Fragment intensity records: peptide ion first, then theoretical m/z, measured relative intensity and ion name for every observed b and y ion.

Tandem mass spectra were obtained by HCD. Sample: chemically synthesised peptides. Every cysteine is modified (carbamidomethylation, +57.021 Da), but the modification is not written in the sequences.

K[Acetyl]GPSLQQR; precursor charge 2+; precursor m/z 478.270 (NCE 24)
(175.1190 5%) "y1"
(228.1343 48%) "b2"
(303.1775 11%) "y2"
(325.1870 3%) "b3"
(364.7061 93%) "y6++"
(393.2169 6%) "y7++"
(412.2191 4%) "b4"
(431.2361 20%) "y3"
(525.3031 6%) "b5"
(544.3202 15%) "y4"
(631.3522 9%) "y5"
(653.3617 3%) "b6"
(728.4050 100%) "y6"
(781.4203 1%) "b7"
(785.4265 44%) "y7"

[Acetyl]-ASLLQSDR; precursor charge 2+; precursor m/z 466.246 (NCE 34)
(175.1190 45%) "y1"
(201.0870 16%) "b2"
(290.1459 5%) "y2"
(309.6639 5%) "y5++"
(314.1711 22%) "b3"
(377.1779 32%) "y3"
(427.2551 3%) "b4"
(505.2365 75%) "y4"
(618.3206 100%) "y5"
(731.4046 12%) "y6"
(818.4366 12%) "y7"

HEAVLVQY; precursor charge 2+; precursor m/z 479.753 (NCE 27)
(182.0812 32%) "y1"
(267.1088 7%) "b2"
(275.6528 3%) "b5++"
(310.1397 12%) "y2"
(325.1870 8%) "b6++"
(338.1459 5%) "b3"
(389.2163 1%) "b7++"
(437.2143 25%) "b4"
(550.2984 100%) "b5"
(621.3607 8%) "y5"
(649.3668 58%) "b6"
(777.4254 18%) "b7"

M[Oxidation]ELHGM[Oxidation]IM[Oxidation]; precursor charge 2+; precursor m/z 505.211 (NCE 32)
(166.0532 100%) "y1"
(277.0853 12%) "b2"
(279.1373 28%) "y2"
(292.6285 2%) "b5++"
(366.1462 17%) "b6++"
(390.1693 9%) "b3"
(426.1727 2%) "y3"
(483.1942 3%) "y4"
(527.2283 9%) "b4"
(584.2497 13%) "b5"
(620.2531 5%) "y5"
(731.2851 45%) "b6"
(733.3372 5%) "y6"
(844.3692 19%) "b7"
(862.3798 3%) "y7"

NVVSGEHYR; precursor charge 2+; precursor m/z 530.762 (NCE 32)
(175.1190 4%) "y1"
(214.1186 51%) "b2"
(313.1870 12%) "b3"
(331.1562 2%) "y5++"
(338.1823 4%) "y2"
(374.6723 10%) "y6++"
(424.2065 18%) "y7++"
(473.7407 3%) "y8++"
(475.2412 9%) "y3"
(604.2838 3%) "y4"
(661.3052 19%) "y5"
(748.3373 83%) "y6"
(847.4057 100%) "y7"

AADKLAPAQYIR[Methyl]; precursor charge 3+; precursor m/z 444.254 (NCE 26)
(143.0815 15%) "b2"
(189.1346 20%) "y1"
(233.1446 5%) "y3++"
(258.1085 1%) "b3"
(285.6659 3%) "b6++"
(302.2187 26%) "y2"
(334.1923 33%) "b7++"
(369.7109 5%) "b8++"
(381.2189 26%) "y6++"
(386.2034 5%) "b4"
(416.7374 3%) "y7++"
(433.7402 1%) "b9++"
(465.2820 100%) "y3"
(499.2875 15%) "b5"
(537.3269 4%) "y9++"
(570.3246 80%) "b6"
(593.3406 71%) "y4"
(594.8404 14%) "y10++"
(630.3589 11%) "y11++"
(664.3777 30%) "y5"
(667.3774 4%) "b7"
(738.4145 31%) "b8"
(761.4304 31%) "y6"
(832.4676 13%) "y7"
(866.4730 8%) "b9"
(945.5516 8%) "y8"

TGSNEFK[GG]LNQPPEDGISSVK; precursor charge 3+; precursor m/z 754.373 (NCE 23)
(147.1128 2%) "y1"
(159.0764 3%) "b2"
(246.1084 2%) "b3"
(246.1812 1%) "y2"
(360.1514 2%) "b4"
(420.2453 2%) "y4"
(466.2402 5%) "y9++"
(489.1940 8%) "b5"
(496.2458 1%) "b8++"
(514.7666 100%) "y10++"
(553.2673 6%) "b9++"
(578.7958 3%) "y11++"
(590.3508 4%) "y6"
(617.2966 29%) "b10++"
(635.8173 2%) "y12++"
(636.2624 5%) "b6"
(665.8229 7%) "b11++"
(692.3594 3%) "y13++"
(705.3777 4%) "y7"
(813.4283 5%) "y14++"
(834.4203 2%) "y8"
(878.4003 8%) "b7"
(886.9625 8%) "y15++"
(931.4731 30%) "y9"
(951.4838 1%) "y16++"
(991.4843 9%) "b8"
(1008.5052 3%) "y17++"
(1028.5259 77%) "y10"
(1052.0212 3%) "y18++"
(1105.5272 7%) "b9"
(1156.5845 2%) "y11"
(1233.5858 22%) "b10"

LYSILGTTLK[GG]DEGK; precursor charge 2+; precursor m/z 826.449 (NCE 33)
(147.1128 2%) "y1"
(204.1343 8%) "y2"
(277.1547 38%) "b2"
(333.1768 7%) "y3"
(364.1867 52%) "b3"
(448.2038 18%) "y4"
(477.2708 10%) "b4"
(531.7749 2%) "y9++"
(588.3170 3%) "y10++"
(590.3548 1%) "b5"
(688.3750 2%) "y12++"
(690.3417 28%) "y5"
(803.4258 19%) "y6"
(904.4734 21%) "y7"
(1005.5211 21%) "y8"
(1062.5426 100%) "y9"
(1175.6266 59%) "y10"
(1288.7107 8%) "y11"
(1375.7427 18%) "y12"
(1538.8060 1%) "y13"